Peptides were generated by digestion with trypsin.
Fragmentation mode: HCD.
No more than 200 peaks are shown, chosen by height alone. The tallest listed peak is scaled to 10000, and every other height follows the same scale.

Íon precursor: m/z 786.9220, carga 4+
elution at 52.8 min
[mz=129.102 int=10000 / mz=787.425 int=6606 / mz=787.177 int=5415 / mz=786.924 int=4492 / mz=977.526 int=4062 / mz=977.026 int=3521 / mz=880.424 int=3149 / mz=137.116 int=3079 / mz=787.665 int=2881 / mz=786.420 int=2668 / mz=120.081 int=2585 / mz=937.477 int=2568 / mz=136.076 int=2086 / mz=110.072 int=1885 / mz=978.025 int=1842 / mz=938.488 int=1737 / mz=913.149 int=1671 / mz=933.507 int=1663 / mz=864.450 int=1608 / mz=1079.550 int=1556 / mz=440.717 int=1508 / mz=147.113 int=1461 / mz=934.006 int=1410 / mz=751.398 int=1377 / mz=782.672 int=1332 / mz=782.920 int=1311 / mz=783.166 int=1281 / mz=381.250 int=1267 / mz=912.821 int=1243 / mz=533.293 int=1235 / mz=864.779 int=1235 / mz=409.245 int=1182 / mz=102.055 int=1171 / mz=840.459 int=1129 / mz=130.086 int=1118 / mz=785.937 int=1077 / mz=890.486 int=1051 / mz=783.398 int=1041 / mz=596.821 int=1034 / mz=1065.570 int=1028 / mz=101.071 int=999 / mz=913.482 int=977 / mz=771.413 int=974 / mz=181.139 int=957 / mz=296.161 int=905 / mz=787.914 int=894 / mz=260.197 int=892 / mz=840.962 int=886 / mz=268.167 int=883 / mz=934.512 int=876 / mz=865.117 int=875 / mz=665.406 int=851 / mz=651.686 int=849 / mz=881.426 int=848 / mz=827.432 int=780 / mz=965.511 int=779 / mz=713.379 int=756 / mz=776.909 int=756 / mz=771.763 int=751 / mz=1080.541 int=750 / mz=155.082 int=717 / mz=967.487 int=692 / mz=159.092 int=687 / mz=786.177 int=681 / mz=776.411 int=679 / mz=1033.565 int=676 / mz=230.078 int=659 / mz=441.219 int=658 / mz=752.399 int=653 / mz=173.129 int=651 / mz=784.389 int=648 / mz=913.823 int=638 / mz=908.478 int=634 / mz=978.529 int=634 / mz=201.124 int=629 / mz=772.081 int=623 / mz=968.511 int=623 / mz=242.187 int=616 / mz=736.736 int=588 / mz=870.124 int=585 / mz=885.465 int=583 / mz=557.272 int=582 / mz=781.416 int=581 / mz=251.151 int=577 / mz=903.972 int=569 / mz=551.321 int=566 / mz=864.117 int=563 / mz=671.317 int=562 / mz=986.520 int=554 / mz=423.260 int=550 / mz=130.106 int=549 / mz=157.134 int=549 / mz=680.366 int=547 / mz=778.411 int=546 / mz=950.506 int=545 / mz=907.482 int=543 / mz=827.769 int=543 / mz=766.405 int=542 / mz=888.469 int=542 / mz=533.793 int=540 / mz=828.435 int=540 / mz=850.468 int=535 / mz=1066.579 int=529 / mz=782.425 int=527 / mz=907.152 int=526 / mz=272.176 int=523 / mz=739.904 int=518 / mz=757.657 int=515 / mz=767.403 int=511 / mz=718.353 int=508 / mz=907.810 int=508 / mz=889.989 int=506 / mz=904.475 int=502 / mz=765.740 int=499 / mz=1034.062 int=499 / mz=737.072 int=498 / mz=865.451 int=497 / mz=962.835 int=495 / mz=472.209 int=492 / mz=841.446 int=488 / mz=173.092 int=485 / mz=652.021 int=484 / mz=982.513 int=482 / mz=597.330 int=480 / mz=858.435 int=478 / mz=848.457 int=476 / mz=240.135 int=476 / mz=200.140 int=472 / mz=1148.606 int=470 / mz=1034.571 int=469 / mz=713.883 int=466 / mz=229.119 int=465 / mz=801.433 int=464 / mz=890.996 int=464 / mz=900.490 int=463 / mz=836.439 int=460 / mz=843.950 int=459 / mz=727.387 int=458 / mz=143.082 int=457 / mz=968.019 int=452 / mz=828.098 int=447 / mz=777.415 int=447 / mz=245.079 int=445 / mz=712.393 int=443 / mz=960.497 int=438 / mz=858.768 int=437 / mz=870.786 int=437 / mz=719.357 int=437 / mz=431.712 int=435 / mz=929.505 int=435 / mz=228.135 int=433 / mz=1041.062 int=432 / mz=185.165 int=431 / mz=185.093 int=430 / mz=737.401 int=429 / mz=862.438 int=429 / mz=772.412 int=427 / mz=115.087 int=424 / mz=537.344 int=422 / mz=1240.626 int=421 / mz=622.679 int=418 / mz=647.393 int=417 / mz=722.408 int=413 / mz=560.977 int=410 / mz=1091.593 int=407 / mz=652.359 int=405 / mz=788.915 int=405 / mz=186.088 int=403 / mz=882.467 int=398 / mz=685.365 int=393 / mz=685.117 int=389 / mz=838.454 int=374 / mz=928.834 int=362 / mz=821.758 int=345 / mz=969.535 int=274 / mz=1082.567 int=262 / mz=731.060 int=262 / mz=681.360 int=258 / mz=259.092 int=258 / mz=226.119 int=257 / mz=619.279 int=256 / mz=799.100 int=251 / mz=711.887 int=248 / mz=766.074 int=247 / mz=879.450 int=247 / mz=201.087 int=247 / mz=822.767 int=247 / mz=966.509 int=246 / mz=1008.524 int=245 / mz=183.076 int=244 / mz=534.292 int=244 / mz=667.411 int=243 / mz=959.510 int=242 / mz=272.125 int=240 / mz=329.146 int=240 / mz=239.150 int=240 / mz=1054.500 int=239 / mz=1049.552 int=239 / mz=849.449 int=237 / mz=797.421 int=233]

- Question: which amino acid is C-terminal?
  Residue: lysine (K).

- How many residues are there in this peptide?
  A total of 27 residues.

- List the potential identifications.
  - (-17.03)-QALLKQGQDNLSSVKETQKKWAEQYLK (near certain, 99%)

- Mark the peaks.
  * 101.071 = imm Q
* 102.055 = imm E
* 129.102 = y1-H2O
* 130.086 = y1-NH3
* 130.106 = y1-H2O isotope
* 136.076 = imm Y
* 147.113 = y1
* 155.082 = a2
* 159.092 = imm W
* 173.092 = int. AE-CO
* 173.129 = int. LS-CO
* 183.076 = b2
* 186.088 = int. QG
* 200.140 = int. NL-CO
* 201.087 = int. AE
* 201.124 = int. LS
* 228.135 = int. NL
* 230.078 = int. DN
* 242.187 = y2-H2O
* 260.197 = y2
* 268.167 = a3
* 296.161 = b3
* 329.146 = int. AEQ
* 381.250 = a4
* 409.245 = b4
* 423.260 = y3
* 533.293 = y8++
* 533.793 = y8++ isotope
* 534.292 = y8++ 2nd isotope
* 537.344 = b5
* 551.321 = y4
* 596.821 = b11++
* 597.330 = y9++
* 622.679 = y15+++
* 647.393 = b6-H2O
* 651.686 = y16+++
* 652.021 = y16+++ isotope
* 652.359 = y16+++ 2nd isotope
* 665.406 = b6
* 680.366 = y5
* 711.887 = y11++
* 722.408 = b7
* 727.387 = y18+++
* 736.736 = b20+++
* 737.072 = b20+++ isotope
* 737.401 = b20+++ 2nd isotope
* 751.398 = y6
* 752.399 = y6 isotope
* 765.740 = y19+++
* 766.074 = y19+++ isotope
* 766.405 = y19+++ 2nd isotope
* 776.411 = y12++
* 776.909 = y12++ isotope
* 777.415 = y12++ 2nd isotope
* 782.672 = precursor-NH3++++
* 782.920 = precursor-NH3++++ isotope
* 783.166 = precursor-NH3++++ 2nd isotope
* 786.924 = precursor++++
* 787.177 = precursor++++ isotope
* 787.425 = precursor++++ 2nd isotope
* 797.421 = b15++
* 827.432 = y21+++
* 827.769 = y21+++ isotope
* 828.098 = y21+++ 2nd isotope
* 828.435 = y21+++ 3rd isotope
* 840.459 = y13++
* 840.962 = y13++ isotope
* 850.468 = b8
* 870.124 = y22+++
* 889.989 = y14++
* 890.486 = y14++ isotope
* 903.972 = b17-NH3++
* 904.475 = b17-NH3++ isotope
* 912.821 = y23+++
* 913.149 = y23+++ isotope
* 913.482 = y23+++ 2nd isotope
* 913.823 = y23+++ 3rd isotope
* 933.507 = y15++
* 934.006 = y15++ isotope
* 934.512 = y15++ 2nd isotope
* 937.477 = y7
* 938.488 = y7 isotope
* 950.506 = y24+++
* 965.511 = b9
* 966.509 = b9 isotope
* 967.487 = b18-H2O++
* 968.019 = y16-H2O++
* 968.511 = y16-NH3++
* 977.026 = y16++
* 977.526 = y16++ isotope
* 978.025 = y16++ 2nd isotope
* 978.529 = y16++ 3rd isotope
* 1033.565 = y17++
* 1034.062 = y17++ isotope
* 1034.571 = y17++ 2nd isotope
* 1065.570 = y8
* 1066.579 = y8 isotope
* 1079.550 = b10
* 1240.626 = y21++

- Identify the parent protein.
  Endoplasmic reticulum resident protein 29 (ERP29, P30040), residues 178 to 204.